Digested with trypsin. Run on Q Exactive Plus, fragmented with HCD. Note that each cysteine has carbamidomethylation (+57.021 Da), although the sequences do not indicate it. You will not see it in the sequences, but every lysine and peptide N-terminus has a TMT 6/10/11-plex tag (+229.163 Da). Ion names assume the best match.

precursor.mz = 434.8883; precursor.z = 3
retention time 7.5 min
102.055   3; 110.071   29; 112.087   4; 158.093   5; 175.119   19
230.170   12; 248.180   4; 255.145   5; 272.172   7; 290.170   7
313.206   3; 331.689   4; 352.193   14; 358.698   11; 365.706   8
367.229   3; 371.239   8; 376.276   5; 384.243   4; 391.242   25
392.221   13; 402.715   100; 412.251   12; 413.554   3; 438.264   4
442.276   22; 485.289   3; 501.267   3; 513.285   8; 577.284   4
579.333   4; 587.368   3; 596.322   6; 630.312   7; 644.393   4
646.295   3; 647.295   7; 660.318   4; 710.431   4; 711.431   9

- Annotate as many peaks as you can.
  y1 (175.119) | y2 (272.172) | y3 (371.239) | y4 (442.276) | y5 (579.333) | y5++ (290.170) | b3 (577.284) | y1-NH3 (158.093) | y2-NH3 (255.145) | b2-CH4SO (384.243) | b3-CH4SO (513.285) | b4-CH4SO (660.318) | prec-CH4SO+++ (413.554) | immonium E (102.055) | immonium H (110.071) | immonium R-NH3 (112.087) | cleaved tag (230.170)

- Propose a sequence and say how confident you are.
  M(+15.99)AEM(+15.99)HAVPR
Posterior probability: 99%